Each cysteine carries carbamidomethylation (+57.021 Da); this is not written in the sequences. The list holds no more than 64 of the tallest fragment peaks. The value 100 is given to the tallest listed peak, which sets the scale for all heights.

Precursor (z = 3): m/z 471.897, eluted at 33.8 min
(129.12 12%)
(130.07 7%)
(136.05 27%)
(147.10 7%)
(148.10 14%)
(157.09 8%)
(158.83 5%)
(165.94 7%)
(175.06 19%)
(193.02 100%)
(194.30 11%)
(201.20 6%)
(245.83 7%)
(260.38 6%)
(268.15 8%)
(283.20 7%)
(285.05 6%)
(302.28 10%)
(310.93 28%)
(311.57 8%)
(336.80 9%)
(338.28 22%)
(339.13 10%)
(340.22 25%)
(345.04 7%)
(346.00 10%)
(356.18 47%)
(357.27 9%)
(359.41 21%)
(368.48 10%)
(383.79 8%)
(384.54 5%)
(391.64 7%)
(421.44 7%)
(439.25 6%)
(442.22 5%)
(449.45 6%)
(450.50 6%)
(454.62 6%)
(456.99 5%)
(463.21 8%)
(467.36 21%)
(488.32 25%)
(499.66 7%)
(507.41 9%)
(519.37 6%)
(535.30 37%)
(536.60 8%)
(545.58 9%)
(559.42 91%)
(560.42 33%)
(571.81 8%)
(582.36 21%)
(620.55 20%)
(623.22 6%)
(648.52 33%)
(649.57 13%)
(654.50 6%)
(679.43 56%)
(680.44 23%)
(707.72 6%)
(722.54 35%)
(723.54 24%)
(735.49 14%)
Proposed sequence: TRYNLSPDEYR
Match probability: 99%
Next best: n/a
Mods: none | Formula: C61H92N18O21 | Calculated monoisotopic mass: 1412.6684 Da | Share of listed intensity explained: 35% | Bond coverage: 8 of 10 | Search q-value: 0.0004 | Neutral mass: 1412.669 Da | Residues whose order the peaks leave open: T1-Y3
Peak annotations: 338.28 (y2 +YR); 467.36 (y3 +E); 582.36 (y4 +D); 679.43 (y5 +P); 340.22 (y5^2); 383.79 (y6^2 +S); 421.44 (b3 +TRY); 535.30 (b4 +N); 648.52 (b5 +L); 735.49 (b6 +S); 368.48 (b6^2); 620.55 (b10^2); 359.41 (b6-H2O^2); 507.41 (a4); 136.05 (imm Y); 649.57 (b5+i); 680.44 (y5+i)

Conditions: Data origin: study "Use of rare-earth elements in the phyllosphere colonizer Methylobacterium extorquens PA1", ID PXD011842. The specimen is from Methylorubrum extorquens PA1. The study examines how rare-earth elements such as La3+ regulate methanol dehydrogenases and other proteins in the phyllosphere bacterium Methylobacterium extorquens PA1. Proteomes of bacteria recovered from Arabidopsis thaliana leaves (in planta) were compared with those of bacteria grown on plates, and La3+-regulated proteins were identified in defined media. Recorded for this sample: strain: PA1; material: bacterial cells. Protein cleavage by trypsin. Mass spectrometer Orbitrap Fusion, fragmentation HCD. Expect fragment mass errors of up to 0.5 m/z.